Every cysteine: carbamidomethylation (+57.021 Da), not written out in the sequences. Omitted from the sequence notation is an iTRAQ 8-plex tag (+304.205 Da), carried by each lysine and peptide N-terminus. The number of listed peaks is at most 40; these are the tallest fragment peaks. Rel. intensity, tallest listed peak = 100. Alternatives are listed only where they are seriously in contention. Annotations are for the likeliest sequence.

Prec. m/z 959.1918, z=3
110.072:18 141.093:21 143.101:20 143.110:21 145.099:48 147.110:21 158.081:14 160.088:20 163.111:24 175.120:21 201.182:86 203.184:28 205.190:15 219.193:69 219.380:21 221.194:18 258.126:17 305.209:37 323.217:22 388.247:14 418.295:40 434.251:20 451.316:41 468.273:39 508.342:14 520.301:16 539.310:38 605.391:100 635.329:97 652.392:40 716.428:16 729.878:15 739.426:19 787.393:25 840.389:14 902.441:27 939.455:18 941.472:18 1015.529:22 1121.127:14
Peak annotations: 451.316 is y1; 508.342 is y2; 520.301 is b2; 605.391 is y3; 635.329 is b3; 716.428 is y4-NH3; 729.878 is b10(2+); 787.393 is b11(2+); 902.441 is b13(2+); 1015.529 is b15(2+); 1121.127 is y17(2+)
Best hit: TNDPVINREDDETLILQPGK [0.90]
Modifications: only the fixed ones; Theoretical neutral mass: 2874.5548 Da; Precursor mass error: -0.4 ppm; Bonds covered: 9 of 19; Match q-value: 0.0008; Protein match: UPF0538 protein C2orf76-like protein (C7M84_017807, A0A423SJB3); Position in protein: 78-97; Species: Penaeus vannamei; Measured neutral mass: 2874.554 Da

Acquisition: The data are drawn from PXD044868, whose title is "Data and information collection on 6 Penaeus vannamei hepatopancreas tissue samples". Sample from Penaeus vannamei. Recorded for this sample: material: hepatopancreas; treatment: white spot syndrome virus infection; time: 12 h post infection. The digesting enzyme was trypsin. The instrument in this experiment was Q Exactive HF.